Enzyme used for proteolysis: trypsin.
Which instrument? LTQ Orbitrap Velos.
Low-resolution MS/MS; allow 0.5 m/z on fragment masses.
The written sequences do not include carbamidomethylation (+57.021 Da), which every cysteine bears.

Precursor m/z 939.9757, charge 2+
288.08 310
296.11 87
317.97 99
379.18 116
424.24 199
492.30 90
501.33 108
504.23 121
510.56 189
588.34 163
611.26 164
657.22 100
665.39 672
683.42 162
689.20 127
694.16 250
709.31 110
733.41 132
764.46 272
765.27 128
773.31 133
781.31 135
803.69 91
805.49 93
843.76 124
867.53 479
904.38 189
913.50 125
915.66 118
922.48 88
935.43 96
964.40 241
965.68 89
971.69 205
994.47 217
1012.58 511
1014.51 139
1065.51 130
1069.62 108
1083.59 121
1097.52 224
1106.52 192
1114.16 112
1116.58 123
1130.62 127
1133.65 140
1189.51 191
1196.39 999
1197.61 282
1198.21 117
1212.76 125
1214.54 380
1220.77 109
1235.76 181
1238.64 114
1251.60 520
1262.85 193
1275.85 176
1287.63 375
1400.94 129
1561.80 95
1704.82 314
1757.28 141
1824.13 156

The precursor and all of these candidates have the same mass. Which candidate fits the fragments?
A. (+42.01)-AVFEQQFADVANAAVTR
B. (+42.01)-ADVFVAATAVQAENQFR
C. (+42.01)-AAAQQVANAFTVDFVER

Pick C, (+42.01)-AAAQQVANAFTVDFVER. Compare the matched b and y ions: 2 for A, 2 for B and 10 for C.

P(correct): 99%
Interpreted peaks:
  611.26 b6+
  665.39 y5+
  764.46 y6+
  765.27 y6+ 13C
  867.53 b9+
  1012.58 y8+
  1014.51 b10+
  1083.59 y9+
  1097.52 b11-H2O+
  1214.54 b12+
  1251.60 y11-NH3+
  1704.82 b16+